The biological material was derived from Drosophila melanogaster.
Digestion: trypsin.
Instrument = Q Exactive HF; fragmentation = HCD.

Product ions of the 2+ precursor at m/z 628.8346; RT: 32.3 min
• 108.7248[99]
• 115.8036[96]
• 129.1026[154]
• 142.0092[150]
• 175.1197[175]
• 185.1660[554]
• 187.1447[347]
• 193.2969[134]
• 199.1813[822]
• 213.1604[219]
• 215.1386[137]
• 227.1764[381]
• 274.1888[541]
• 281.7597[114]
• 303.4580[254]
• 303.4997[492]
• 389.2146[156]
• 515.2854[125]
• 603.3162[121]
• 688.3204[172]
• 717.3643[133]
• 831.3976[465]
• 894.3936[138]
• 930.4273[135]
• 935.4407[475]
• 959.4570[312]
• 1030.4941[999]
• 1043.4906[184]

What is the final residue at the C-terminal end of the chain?
R (arginine).

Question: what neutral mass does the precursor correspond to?
1255.655 Da, the result of (m/z minus 1.00728) times 2.

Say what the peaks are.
[(175.1197, "y1 +R"), (274.1888, "y2 +V"), (389.2146, "y3 +D"), (603.3162, "y5 +VD"), (831.3976, "y7 +NN"), (959.4570, "y8 +Q"), (1030.4941, "y9 +A"), (227.1764, "b2 +II"), (199.1813, "a2")]

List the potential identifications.
IIAQNNVDDVR
Estimated probability: 0.99
Lower-ranked matches: none found

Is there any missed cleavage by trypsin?
No missed sites.

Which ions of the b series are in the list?
b2.

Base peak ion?
At m/z 1030.4941: y9, corresponding to the last 9 residues (AQNNVDDVR), charge 1+.

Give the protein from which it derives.
Mitochondrial import inner membrane translocase subunit TIM50-C (ttm50, Q9W4V8), residues 366 to 376.